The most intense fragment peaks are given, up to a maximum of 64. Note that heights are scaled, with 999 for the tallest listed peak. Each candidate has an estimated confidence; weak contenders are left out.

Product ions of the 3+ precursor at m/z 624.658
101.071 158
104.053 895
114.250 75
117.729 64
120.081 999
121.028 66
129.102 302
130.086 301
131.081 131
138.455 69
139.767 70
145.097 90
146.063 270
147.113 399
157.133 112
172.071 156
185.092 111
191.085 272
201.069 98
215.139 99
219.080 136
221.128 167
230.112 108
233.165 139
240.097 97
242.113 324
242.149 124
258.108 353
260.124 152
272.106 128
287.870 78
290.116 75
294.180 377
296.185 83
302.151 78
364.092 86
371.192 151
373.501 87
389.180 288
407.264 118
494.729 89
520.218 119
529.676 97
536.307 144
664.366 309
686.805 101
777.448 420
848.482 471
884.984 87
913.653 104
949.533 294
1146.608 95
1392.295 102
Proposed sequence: MSATFIGNTTAIQELFK 99%
Modified residues: none; Elemental formula: C84H134N20O26S; Calculated mass: 1870.9499 Da; Share of listed intensity explained: 73%; Cleavages seen: 10 of 16; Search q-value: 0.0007; Measured neutral mass: 1870.952 Da
Ion assignments:
- y1, 147.113
- y2, 294.180
- y3, 407.264
- y4, 536.307
- y5, 664.366
- y6, 777.448
- y7, 848.482
- y8, 949.533
- b2, 219.080
- b3, 290.116
- y1-18, 129.102
- y1-17, 130.086
- y10-18, 1146.608
- b2-18, 201.069
- b3-18, 272.106
- b5-18, 520.218
- a2, 191.085
- int GN, 172.071
- int QE-28, 230.112
- int QE-18, 240.097
- int SAT-18, 242.113
- int IQ, 242.149
- int QE, 258.108
- int SAT, 260.124
- int IQE, 371.192
- Q immonium, 101.071
- M immonium, 104.053
- F immonium, 120.081

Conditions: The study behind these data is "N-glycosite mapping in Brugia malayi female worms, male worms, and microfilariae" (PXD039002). The specimen is from Brugia malayi. Sample details: material: whole worms; time: adult female; treatment: PNGase F deglycosylation in 18O water; extract: total tryptic peptides (no enrichment). The protease used was trypsin. Fragmentation was carried out by HCD, with Q Exactive as the instrument.